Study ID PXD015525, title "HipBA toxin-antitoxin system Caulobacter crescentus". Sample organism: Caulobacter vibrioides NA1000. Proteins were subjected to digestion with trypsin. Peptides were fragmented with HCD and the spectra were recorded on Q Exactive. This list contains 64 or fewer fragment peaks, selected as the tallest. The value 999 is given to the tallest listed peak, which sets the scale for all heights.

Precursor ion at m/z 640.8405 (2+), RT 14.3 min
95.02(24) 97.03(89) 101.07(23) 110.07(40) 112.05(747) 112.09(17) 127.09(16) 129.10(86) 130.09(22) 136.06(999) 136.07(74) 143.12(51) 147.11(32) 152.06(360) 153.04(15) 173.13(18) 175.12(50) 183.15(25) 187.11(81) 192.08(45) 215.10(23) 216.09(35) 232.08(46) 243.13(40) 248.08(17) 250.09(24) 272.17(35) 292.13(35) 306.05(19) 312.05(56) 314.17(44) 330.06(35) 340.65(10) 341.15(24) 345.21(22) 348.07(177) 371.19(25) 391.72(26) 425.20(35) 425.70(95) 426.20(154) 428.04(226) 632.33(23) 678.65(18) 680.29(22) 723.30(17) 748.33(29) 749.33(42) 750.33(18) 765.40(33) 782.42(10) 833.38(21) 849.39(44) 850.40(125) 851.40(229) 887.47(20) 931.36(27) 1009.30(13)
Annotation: 101.07: Q immonium, 112.09: R-17 immonium, 175.12: y1, 243.13: b2, 272.17: y2, 314.17: b3, 371.19: b4, 391.72: y6^2, 632.33: precursor-17^2, 765.40: y6-17, 782.42: y6
Possible peptides:
  [Formyl]-TLAGQPEQRPR (40%)
Neutral mass: 1279.666 Da